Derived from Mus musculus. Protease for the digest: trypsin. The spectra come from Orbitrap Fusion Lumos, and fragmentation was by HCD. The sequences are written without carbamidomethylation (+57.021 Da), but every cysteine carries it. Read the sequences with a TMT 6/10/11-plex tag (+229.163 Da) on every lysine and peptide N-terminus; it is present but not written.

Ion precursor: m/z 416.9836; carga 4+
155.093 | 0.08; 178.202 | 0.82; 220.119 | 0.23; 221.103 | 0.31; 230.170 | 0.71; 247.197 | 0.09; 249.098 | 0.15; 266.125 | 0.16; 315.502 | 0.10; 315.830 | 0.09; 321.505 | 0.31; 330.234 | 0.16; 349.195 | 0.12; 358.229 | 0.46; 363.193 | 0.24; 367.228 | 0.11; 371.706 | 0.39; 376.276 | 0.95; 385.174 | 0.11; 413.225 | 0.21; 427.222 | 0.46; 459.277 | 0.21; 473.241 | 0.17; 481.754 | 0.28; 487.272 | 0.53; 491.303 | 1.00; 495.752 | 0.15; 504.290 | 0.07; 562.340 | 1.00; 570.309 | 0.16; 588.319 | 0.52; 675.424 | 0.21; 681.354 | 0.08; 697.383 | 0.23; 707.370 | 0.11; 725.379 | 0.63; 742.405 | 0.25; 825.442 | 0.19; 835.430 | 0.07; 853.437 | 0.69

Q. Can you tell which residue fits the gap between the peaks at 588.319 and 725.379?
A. gap=137.060; residue=histidine (H); residue mass=137.059

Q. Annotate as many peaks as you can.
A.
- 376.276: y1
- 491.303: y2
- 562.340: y3
- 675.424: y4
- 358.229: b1
- 487.272: b2
- 588.319: b3
- 725.379: b4
- 363.193: b4(2+)
- 853.437: b5
- 427.222: b5(2+)
- 495.752: b6(2+)
- 570.309: b3-18
- 707.370: b4-18
- 835.430: b5-18
- 330.234: a1
- 459.277: a2
- 697.383: a4
- 825.442: a5
- 266.125: internal HQ
- 230.170: cleaved tag

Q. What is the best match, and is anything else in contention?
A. QETHQHLADK
ID confidence: secure, 99%

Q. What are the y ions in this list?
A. y1, y2, y3 and y4.

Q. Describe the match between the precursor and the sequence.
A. Using the theoretical m/z of 416.9835, one obtains an error of +0.3 ppm.